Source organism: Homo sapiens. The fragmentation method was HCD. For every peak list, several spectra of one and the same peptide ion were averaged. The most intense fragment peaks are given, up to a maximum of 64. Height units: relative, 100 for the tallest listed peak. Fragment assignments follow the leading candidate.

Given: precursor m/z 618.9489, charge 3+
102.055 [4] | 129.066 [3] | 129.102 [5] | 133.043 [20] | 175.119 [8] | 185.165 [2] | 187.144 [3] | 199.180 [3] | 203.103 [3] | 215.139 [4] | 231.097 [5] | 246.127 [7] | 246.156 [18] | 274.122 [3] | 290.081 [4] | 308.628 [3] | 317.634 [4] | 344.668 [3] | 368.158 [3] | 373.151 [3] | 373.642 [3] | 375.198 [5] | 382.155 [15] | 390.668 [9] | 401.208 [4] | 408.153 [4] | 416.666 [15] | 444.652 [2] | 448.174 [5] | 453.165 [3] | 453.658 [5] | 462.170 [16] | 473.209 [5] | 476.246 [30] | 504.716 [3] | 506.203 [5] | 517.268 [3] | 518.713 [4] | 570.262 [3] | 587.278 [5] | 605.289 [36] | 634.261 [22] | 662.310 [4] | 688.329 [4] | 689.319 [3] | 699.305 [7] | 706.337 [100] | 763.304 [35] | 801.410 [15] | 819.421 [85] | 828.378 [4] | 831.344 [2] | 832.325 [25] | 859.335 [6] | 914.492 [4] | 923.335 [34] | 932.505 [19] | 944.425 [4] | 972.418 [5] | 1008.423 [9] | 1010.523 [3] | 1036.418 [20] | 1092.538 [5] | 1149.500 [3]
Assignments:
- immonium E, 102.055
- immonium C(cam), 133.043
- y1, 175.119
- int LT-CO, 187.144
- int TE-CO, 203.103
- int LT, 215.139
- int TE, 231.097
- int C[Carbamidomethyl]I-CO, 246.127
- y2, 246.156
- int C[Carbamidomethyl]I, 274.122
- int EC[Carbamidomethyl], 290.081
- b5-H2O++, 308.628
- b5++, 317.634
- y6-H2O++, 344.668
- b6-H2O++, 373.151
- b6-NH3++, 373.642
- y3, 375.198
- b6++, 382.155
- y7-H2O++, 401.208
- b7-H2O++, 453.165
- b7-NH3++, 453.658
- b7++, 462.170
- y4, 476.246
- b4, 506.203
- b8++, 518.713
- b5-CH4SO, 570.262
- y5-H2O, 587.278
- y5, 605.289
- b5, 634.261
- y6-H2O, 688.329
- b6-CH4SO, 699.305
- y6, 706.337
- b6, 763.304
- y7-H2O, 801.410
- y7, 819.421
- b7-CH4SO, 859.335
- y8-H2O, 914.492
- b7, 923.335
- y8, 932.505
- b8-CH4SO, 972.418
- a8, 1008.423
- b8, 1036.418
- y9, 1092.538
- b9, 1149.500
Candidate peptides:
- M[Oxidation]RDSQEC[Carbamidomethyl]ILTETEAR, near certain, 99%
Formula: C72H123N23O30S2
Calculated monoisotopic mass: 1853.8248 Da
Intensity explained: 85%
Protein: Keratin, type I cytoskeletal 39 (KRT39, Q6A163)
Species: Homo sapiens